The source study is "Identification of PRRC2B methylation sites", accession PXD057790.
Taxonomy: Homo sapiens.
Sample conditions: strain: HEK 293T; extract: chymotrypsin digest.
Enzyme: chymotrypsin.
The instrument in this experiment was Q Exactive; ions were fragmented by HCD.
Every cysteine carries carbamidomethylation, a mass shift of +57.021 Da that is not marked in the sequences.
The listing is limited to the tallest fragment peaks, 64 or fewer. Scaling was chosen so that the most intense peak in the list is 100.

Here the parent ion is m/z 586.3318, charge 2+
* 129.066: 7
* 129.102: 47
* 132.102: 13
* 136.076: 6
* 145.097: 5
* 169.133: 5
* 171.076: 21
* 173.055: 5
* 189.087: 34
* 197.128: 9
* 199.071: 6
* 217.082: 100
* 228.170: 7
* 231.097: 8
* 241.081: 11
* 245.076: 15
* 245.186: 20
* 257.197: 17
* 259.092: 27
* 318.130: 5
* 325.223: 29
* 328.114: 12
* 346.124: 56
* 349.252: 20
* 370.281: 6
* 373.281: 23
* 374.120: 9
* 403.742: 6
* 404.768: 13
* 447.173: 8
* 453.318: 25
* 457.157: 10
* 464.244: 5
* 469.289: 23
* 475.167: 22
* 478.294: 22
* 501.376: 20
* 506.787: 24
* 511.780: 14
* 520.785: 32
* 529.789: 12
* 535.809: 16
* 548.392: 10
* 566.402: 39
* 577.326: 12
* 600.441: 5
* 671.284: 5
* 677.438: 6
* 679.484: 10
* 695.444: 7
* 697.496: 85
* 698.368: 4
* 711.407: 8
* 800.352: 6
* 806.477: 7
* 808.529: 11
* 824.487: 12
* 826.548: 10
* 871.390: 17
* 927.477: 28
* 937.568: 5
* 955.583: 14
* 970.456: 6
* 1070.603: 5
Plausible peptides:
- TDEEPVKKLL (very high)
Mods: none
Elemental formula: C52H90N12O18
Bonds covered: 9 of 9
Source protein: Heterogeneous nuclear ribonucleoprotein D-like (HNRNPDL, O14979)
Location: 282-291
Peak labels:
mz,ion
132.102,y1
169.133,PV-CO internal
189.087,a2
197.128,PV internal
199.071,b2-H2O
217.082,b2
228.170,VK internal
231.097,EE-CO internal
241.081,EE-H2O internal
245.076,DE internal
245.186,y2
257.197,KK internal
259.092,EE internal
318.130,a3
325.223,PVK internal
328.114,b3-H2O
346.124,b3
349.252,y6²⁺
370.281,KKL internal
373.281,y3
374.120,DEE internal
404.768,y7-H2O²⁺
447.173,a4
453.318,PVKK internal
457.157,b4-H2O
464.244,b8²⁺
469.289,y8-H2O²⁺
475.167,b4
478.294,y8²⁺
501.376,y4
511.780,b9-H2O²⁺
520.785,b9²⁺
535.809,y9²⁺
566.402,PVKKL internal
577.326,p-H2O²⁺
600.441,y5
671.284,b6
697.496,y6
808.529,y7-H2O
927.477,b8
937.568,y8-H2O
955.583,y8
1070.603,y9